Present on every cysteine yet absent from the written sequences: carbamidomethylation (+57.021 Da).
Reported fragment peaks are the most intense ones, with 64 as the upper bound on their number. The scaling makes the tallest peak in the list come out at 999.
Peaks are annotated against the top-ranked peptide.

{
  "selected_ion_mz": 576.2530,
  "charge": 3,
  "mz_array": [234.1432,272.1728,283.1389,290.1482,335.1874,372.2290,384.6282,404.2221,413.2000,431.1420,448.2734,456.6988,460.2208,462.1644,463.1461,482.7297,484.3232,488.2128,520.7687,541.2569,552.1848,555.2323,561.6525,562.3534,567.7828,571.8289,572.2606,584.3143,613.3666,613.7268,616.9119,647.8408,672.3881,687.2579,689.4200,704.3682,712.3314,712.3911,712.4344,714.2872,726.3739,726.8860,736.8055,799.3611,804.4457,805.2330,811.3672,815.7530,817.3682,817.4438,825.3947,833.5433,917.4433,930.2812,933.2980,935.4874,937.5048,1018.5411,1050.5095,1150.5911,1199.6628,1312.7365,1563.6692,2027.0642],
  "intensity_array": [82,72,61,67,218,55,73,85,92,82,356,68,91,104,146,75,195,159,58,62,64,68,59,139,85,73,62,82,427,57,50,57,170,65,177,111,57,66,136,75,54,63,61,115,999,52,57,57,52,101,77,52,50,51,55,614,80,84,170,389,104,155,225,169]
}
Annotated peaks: 272.1728 y2, 484.3232 y4, 613.3666 y5, 712.4344 y6, 1563.6692 y12, 384.6282 b5^2, 283.1389 a2
Best candidate: YFCHCCSVEIVPR
Confidence in the match: 90%
Error: -3.1 ppm
Explained intensity: 15%
Backbone bonds with an ion: 6 of 12
Protein: E3 ubiquitin-protein ligase RNF126 (Rnf126, Q91YL2)
Protein positions: 11-23
Observed mass: 1725.737 Da

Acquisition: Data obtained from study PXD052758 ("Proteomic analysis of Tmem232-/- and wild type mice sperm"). Taxonomy: Mus musculus. Conditions of this sample: material: sperm from caudal epididymis; time: 8 weeks old; multiplexed genotypes: Tmem232 knockout and wild type. The protease here was trypsin. The instrument in this experiment was timsTOF Pro. These are deconvoluted peaks, so an ion of higher charge, the precursor included, can appear at its 1+ m/z.